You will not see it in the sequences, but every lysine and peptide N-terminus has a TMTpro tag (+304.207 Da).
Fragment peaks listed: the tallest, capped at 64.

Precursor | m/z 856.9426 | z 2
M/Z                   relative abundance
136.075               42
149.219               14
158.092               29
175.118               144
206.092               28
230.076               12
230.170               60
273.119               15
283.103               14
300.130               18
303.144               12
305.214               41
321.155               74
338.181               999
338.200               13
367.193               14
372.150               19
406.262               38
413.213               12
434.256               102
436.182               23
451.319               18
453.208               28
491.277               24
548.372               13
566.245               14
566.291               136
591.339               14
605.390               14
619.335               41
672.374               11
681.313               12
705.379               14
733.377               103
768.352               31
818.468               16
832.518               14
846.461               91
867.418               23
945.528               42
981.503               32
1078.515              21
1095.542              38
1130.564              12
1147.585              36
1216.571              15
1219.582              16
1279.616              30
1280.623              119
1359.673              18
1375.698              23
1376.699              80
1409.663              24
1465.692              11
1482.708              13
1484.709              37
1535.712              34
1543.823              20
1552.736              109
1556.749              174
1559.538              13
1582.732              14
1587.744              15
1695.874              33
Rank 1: EGQNLVSDIDYR (almost certain)
Modified residues: only the fixed ones
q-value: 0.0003
From protein: Nebulin (Neb, A0A571BF58)
Measured neutral mass: 1711.871 Da
Interpreted peaks: y1 (175.118), y2 (338.181), y3 (453.208), y4 (566.291), y5 (681.313), y6 (768.352), y7 (867.418), y11 (1279.616), b1 (434.256), b2 (491.277), b3 (619.335), b4 (733.377), b5 (846.461), b6 (945.528), b8 (1147.585), b10 (1375.698), y1-17 (158.092), y2-17 (321.155), y3-17 (436.182), b8-17 (1130.564), a1 (406.262), a3 (591.339), a4 (705.379), a5 (818.468), internal-GQN (300.130), internal-GQNL (413.213), Imm-Y (136.075), whole tag (305.214)

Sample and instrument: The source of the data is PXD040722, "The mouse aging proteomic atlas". The sample was sourced from Mus musculus. The protease used was trypsin. Run on Orbitrap Fusion Lumos.